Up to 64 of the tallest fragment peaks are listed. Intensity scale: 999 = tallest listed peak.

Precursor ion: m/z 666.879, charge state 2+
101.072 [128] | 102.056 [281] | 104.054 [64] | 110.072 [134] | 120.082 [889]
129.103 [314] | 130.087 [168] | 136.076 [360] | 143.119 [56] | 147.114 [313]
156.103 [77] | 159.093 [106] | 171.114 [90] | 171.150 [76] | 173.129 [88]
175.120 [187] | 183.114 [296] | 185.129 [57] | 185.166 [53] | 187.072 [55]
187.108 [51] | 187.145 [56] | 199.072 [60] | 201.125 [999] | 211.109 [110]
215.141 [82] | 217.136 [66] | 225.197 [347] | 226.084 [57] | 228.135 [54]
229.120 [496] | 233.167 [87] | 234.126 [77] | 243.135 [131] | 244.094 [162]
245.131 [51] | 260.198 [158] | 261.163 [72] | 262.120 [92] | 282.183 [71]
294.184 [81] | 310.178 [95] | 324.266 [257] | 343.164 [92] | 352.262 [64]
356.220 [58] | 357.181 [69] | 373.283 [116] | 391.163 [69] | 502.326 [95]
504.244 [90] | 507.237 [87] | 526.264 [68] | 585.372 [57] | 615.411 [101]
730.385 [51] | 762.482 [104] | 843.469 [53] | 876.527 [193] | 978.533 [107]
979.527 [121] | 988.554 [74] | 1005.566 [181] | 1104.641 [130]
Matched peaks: {"102.056": "a1", "120.082": "imm. F", "129.103": "y1-18", "130.087": "y1-17", "147.114": "y1", "201.125": "a2", "211.109": "b2-18", "215.141": "IE-28 internal", "226.084": "EN-18 internal", "229.120": "b2", "233.167": "FI-28 internal", "234.126": "NF-28 internal", "243.135": "IE internal", "244.094": "EN internal", "260.198": "y2", "261.163": "FI internal", "262.120": "NF internal", "310.178": "b3-18", "343.164": "VEN internal", "356.220": "IEL internal", "373.283": "y3", "391.163": "ENF internal", "502.326": "y4", "615.411": "y5", "762.482": "y6", "876.527": "y7", "1005.566": "y8", "1104.641": "y9"}
Sequence: EVVENFIELLK (0.99)
PTMs: none
Theoretical neutral mass: 1331.7337 Da
Matched intensity: 60%
From protein: Autophagy-related protein 27 (ATG27, Q5A5S7)
Protein's organism: Candida albicans

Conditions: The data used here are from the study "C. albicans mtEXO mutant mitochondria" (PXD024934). In terms of species, the sample is from Candida albicans. Proteins were subjected to digestion with trypsin. Note that the data were acquired on LTQ Orbitrap Elite with HCD fragmentation.